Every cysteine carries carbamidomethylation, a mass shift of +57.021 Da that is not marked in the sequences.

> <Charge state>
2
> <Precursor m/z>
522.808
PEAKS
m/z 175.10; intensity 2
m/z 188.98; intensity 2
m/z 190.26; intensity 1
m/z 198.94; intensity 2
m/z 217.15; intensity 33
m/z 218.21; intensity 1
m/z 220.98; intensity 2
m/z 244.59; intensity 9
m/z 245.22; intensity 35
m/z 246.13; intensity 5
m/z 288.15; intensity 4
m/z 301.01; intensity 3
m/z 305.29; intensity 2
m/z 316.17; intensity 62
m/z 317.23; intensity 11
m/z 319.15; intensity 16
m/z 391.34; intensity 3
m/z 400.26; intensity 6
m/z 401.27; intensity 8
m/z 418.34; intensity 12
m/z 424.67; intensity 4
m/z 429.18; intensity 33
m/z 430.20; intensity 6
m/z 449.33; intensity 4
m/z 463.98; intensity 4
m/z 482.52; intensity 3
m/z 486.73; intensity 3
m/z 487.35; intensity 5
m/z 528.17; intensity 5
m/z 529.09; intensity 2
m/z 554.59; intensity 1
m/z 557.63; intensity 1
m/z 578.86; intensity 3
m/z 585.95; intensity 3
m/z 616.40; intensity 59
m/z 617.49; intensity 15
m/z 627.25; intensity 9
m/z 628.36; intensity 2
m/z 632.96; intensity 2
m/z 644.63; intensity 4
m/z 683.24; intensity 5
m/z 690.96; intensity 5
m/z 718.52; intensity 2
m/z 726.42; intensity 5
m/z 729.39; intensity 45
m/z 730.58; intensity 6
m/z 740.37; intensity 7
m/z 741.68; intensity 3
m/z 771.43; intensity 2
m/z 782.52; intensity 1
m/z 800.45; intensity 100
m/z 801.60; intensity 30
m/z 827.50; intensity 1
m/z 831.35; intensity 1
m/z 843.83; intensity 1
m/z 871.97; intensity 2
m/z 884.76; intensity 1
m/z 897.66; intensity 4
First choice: [+26.0157]-FAALVVVGDK (confidence 70%)
Measured neutral mass: 1043.601 Da
Annotation:
217.15 a2
245.22 b2
288.15 a3
316.17 b3
319.15 y3
400.26 y4-18
418.34 y4
429.18 b4
430.20 b4 13C
528.17 b5
529.09 b5 13C
616.40 y6
617.49 y6 13C
627.25 b6
628.36 b6 13C
726.42 b7
729.39 y7
730.58 y7 13C
800.45 y8
801.60 y8 13C

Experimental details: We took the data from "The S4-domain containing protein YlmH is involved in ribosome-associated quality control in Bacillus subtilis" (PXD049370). Source species: Bacillus subtilis subsp. subtilis str. 168. The sample: strain: 168; material: cells; medium: LB; extract: anti-FLAG affinity pull-down, in-gel tryptic digest. For digestion, trypsin was used. The data come from Q Exactive Plus. Fragment masses are of low resolution, good to about 0.5 m/z.